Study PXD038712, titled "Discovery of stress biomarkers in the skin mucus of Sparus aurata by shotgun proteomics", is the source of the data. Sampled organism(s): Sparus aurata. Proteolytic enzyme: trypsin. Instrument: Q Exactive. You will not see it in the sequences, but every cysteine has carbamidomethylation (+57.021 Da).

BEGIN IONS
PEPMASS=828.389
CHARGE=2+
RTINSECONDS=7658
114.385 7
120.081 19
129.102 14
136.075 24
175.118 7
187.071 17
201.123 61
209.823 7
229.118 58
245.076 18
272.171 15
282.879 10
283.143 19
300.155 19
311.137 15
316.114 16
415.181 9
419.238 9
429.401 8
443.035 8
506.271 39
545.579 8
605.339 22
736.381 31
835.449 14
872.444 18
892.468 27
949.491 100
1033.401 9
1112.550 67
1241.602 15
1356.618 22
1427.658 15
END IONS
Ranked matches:
#1 DLADEYGGVMVSFPR (prob. 99%)
Formula: C73H110N18O24S
Calculated mass: 1654.7661 Da
Backbone bonds with an ion: 13 of 14
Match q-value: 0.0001
From protein: Vigilin (HDLBP, A0A671VJ82)
Location: 829-843
Species: Sparus aurata
Neutral mass: 1654.763 Da
Order taken from the database: D1-L2
Annotated peaks: F immonium 120.08, Y immonium 136.08, y1 175.12, internal AD 187.07, a2 201.12, b2 229.12, internal DE 245.08, y2 272.17, b3 300.16, internal ADE 316.11, b4 415.18, y3 419.24, y4 506.27, y5 605.34, y6 736.38, y7 835.45, y8 892.47, y9 949.49, y10 1112.55, y11 1241.60, y12 1356.62, y13 1427.66